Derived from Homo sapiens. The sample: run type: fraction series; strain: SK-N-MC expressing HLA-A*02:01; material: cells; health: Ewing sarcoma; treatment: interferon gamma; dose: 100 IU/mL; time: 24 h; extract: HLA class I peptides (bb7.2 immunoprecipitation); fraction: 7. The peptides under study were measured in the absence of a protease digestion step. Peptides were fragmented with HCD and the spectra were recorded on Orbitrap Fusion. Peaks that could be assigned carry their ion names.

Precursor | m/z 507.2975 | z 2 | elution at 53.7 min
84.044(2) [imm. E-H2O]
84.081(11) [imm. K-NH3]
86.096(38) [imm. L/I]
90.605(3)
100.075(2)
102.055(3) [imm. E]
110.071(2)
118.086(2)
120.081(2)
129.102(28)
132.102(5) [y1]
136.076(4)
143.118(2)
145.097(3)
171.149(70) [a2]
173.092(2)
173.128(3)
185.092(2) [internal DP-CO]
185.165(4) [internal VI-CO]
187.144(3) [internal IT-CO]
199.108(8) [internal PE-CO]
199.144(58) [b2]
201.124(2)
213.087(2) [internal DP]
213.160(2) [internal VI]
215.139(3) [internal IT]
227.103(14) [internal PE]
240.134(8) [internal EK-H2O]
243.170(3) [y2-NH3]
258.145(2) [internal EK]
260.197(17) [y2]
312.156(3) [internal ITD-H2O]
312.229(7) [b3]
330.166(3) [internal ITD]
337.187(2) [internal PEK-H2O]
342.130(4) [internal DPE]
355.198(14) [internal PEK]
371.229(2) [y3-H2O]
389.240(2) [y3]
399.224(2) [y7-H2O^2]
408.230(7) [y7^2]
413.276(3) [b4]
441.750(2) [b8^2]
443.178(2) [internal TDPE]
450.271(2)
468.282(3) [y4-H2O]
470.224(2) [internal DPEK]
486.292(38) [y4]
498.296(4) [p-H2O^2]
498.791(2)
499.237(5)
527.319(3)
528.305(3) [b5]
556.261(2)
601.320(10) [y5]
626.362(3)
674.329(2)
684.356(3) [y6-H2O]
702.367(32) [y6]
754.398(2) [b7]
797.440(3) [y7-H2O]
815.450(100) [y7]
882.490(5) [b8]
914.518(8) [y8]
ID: VVITDPEKL (99%)
Modified residues: none
Chemical formula: C46H80N10O15
Calculated monoisotopic mass: 1012.5805 Da
Mass error: -0.0 ppm
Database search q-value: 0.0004
Source protein: T-complex protein 1 subunit alpha (TCP1, P17987)
Neutral mass: 1012.580 Da